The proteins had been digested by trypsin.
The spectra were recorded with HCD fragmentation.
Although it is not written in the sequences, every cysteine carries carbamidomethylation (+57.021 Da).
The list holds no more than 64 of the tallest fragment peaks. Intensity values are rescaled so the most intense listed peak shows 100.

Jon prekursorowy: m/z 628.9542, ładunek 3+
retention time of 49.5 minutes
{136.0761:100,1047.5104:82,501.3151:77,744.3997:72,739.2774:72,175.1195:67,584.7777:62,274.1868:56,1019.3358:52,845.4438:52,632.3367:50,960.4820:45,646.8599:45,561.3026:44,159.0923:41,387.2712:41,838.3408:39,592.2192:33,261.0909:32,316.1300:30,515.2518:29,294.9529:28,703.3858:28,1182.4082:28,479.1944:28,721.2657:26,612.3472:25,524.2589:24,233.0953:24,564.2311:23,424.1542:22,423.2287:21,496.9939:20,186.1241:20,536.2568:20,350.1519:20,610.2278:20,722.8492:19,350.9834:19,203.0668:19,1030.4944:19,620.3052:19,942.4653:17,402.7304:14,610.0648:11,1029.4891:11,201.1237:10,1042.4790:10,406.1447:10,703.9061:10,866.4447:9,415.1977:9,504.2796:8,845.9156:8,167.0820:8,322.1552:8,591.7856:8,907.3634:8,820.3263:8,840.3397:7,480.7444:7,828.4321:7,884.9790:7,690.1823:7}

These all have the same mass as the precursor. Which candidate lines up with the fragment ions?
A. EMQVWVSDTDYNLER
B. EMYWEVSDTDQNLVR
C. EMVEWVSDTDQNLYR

B, EMYWEVSDTDQNLVR.

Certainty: very strong, 99%
Assigned peaks:
- y1+, 175.1195
- y2+, 274.1868
- y3+, 387.2712
- y4+, 501.3151
- y6+, 744.3997
- y7+, 845.4438
- y7++, 423.2287
- y8+, 960.4820
- y8++, 480.7444
- y9+, 1047.5104
- y9++, 524.2589
- b2+, 261.0909
- b3+, 424.1542
- b4+, 610.2278
- b5+, 739.2774
- b6+, 838.3408
- y5-NH3+, 612.3472
- y7-NH3+, 828.4321
- y8-H2O+, 942.4653
- y9-H2O+, 1029.4891
- y9-NH3+, 1030.4944
- y9-H2O++, 515.2518
- y12-NH3++, 722.8492
- b3-H2O+, 406.1447
- b4-H2O+, 592.2192
- b5-H2O+, 721.2657
- b6-H2O+, 820.3263
- b7-H2O+, 907.3634
- a2+, 233.0953
- internal SD, 203.0668
- internal WE, 316.1300
- internal YW-CO, 322.1552
- internal YW, 350.1519
- internal WEV, 415.1977
- internal YWE, 479.1944
- Imm-Y, 136.0761
- Imm-W, 159.0923